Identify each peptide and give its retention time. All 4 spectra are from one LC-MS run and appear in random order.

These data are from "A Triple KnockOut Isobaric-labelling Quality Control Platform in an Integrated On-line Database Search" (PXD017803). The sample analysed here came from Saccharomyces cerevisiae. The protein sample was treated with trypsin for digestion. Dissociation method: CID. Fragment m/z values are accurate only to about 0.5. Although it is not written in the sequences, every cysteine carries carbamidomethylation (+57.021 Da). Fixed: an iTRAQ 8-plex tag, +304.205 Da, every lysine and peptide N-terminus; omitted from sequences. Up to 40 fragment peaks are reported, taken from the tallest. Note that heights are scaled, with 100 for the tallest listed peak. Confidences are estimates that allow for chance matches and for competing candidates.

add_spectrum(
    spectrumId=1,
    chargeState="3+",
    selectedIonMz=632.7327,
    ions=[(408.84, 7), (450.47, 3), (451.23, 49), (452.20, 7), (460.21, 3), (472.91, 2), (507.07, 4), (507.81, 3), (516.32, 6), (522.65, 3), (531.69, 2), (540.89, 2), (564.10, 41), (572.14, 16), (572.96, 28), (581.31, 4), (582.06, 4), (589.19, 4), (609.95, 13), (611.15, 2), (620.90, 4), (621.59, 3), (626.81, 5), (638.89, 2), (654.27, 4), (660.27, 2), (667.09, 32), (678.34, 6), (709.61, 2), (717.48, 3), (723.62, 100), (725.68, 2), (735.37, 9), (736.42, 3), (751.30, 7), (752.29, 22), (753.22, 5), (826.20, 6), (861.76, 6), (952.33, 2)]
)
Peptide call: TVFVPLTVGGGIK - 99%
Peaks accounted for: {"y1": 451.23, "y1 iso1": 452.20, "b8-H2O²⁺": 572.14, "b8²⁺": 581.31, "b9²⁺": 609.95, "y4-H2O": 660.27, "b11²⁺": 667.09, "y4": 678.34, "b12²⁺": 723.62, "y5": 735.37, "y5 iso1": 736.42, "b4": 751.30}
Elution time: 37.1 minutes

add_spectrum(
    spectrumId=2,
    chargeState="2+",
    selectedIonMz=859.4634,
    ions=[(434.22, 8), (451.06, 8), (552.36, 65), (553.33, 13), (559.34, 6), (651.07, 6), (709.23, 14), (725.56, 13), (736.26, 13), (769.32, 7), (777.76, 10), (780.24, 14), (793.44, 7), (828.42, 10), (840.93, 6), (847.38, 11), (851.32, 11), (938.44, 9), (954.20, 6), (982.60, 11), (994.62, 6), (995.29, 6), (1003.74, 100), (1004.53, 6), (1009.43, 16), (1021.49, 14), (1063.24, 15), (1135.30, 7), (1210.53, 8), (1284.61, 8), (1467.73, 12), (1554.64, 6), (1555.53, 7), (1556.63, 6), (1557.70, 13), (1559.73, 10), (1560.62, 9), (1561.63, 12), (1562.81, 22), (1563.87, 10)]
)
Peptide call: EQFAAMNNGK - 99%
Peaks accounted for: {"y1": 451.06, "b3": 709.23, "y4": 736.26, "b4": 780.24, "b5": 851.32, "y6": 938.44, "b6": 982.60, "y7": 1009.43, "b8": 1210.53, "y9": 1284.61}
Elution time: 9.8 minutes

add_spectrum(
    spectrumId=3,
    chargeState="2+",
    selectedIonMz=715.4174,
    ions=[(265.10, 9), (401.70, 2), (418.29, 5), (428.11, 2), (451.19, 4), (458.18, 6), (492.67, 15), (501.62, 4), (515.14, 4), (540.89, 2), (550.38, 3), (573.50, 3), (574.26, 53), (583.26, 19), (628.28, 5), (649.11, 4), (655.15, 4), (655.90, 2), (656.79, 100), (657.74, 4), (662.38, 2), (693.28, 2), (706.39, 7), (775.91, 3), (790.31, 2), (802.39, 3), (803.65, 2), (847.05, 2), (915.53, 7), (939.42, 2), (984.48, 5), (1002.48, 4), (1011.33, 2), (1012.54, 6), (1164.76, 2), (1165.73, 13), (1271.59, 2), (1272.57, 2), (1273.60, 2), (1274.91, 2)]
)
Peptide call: LPSSLLSYFV - 98%
Peaks accounted for: {"y2": 265.10, "b1": 418.29, "y3": 428.11, "a3": 574.26, "y5": 628.28, "prec-H2O²⁺": 706.39, "b5": 802.39, "b7-H2O": 984.48, "b7": 1002.48, "y9": 1012.54, "b8": 1165.73}
Elution time: 39.5 minutes

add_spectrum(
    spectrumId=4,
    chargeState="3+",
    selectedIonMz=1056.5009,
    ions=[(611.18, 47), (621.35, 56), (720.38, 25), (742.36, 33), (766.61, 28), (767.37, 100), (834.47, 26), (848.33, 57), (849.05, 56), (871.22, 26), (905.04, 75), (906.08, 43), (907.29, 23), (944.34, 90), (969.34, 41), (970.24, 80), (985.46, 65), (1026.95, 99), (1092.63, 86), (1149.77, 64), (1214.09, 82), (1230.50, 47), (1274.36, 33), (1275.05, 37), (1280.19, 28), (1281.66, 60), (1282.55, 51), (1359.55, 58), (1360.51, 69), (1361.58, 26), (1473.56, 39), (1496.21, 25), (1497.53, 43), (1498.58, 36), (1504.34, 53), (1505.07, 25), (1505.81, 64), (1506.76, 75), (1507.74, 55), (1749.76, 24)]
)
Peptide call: NSDVWFLDHNYIENMNEMCK - 99%
Peaks accounted for: {"y2": 611.18, "b3": 621.35, "b4": 720.38, "y3": 742.36, "b10²⁺": 767.37, "b11²⁺": 848.33, "y4": 871.22, "b12²⁺": 905.04, "y12²⁺": 944.34, "b13²⁺": 969.34, "y5": 985.46, "b14²⁺": 1026.95, "y7": 1230.50, "y17²⁺": 1274.36, "b8": 1281.66, "b8 iso1": 1282.55, "y8": 1359.55, "y11": 1749.76}
Elution time: 36.6 minutes